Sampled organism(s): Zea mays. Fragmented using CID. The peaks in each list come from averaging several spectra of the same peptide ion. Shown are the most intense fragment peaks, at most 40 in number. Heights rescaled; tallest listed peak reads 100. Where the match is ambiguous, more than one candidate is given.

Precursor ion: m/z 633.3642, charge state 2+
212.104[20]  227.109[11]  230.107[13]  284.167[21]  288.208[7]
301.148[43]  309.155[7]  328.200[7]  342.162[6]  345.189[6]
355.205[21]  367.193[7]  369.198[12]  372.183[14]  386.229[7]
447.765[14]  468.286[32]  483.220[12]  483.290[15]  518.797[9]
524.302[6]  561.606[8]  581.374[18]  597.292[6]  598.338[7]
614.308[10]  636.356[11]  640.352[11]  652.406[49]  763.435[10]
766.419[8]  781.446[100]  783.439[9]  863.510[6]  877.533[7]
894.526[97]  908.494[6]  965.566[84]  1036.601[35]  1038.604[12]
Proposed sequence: ASAAAIEAILAHK (prob. 99%)
Bond coverage: 9 of 12
Assignments: b3-H2O = 212.104, b3 = 230.107, y2 = 284.167, b4 = 301.148, y3 = 355.205, b5 = 372.183, y8^2 = 447.765, y4 = 468.286, y9^2 = 483.290, y10^2 = 518.797, y5 = 581.374, b7 = 614.308, y6 = 652.406, y7-H2O = 763.435, y7 = 781.446, y8 = 894.526, y9 = 965.566, y10 = 1036.601